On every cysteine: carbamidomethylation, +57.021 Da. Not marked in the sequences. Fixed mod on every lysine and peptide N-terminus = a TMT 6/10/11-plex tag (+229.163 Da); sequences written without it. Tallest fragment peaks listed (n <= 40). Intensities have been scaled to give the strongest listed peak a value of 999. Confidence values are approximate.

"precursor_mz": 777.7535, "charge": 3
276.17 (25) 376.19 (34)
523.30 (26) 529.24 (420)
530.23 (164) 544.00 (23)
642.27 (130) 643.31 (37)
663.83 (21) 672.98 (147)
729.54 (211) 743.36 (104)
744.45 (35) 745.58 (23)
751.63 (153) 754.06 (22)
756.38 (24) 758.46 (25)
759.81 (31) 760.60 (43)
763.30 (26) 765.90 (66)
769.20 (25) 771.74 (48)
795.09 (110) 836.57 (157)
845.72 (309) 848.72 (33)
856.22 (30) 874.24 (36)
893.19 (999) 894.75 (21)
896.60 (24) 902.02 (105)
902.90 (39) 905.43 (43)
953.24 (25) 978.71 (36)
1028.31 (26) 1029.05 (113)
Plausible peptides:
#1 LNINTATEEELMTLPGVTR, 0.90
Elemental formula: C97[13C]4H172N25[15N]O34S | Calculated mass: 2330.2355 Da | Precursor error: +1.4 ppm | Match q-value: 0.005 | Taxon: Mus musculus | Precursor neutral mass: 2330.239 Da | Order taken from the database: L1-E10, L11-M12, P15-V17, T18-R19
Ions assigned: b14-H2O++ 893.19 | y5 529.24 | b13++ 845.72 | b11++ or y13-H2O++ 729.54 | y5 13C 530.23 | b13-H2O++ 836.57 | b10++ 672.98 | y6 642.27 | b12++ 795.09 | b14++ 902.02 | y7 743.36 | y6 13C 643.31 | y7 13C 744.45 | y2 276.17 | b10-H2O++ 663.83

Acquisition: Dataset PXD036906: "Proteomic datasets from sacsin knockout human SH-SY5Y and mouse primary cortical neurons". Sample: Mus musculus. The study asks how loss of sacsin, the protein mutated in the inherited cerebellar ataxia ARSACS, causes cellular deficits. Sacsin knockout and wild type human SH-SY5Y cells and mouse primary cortical neurons were profiled by proteome, phosphoproteome, kinome and surfaceome analyses. The single run here is a TMT-multiplexed primary neuron proteome search result that combines both genotypes. Proteins were proteolysed with trypsin. Fragmented by CID. Fragment m/z values are accurate only to about 0.5.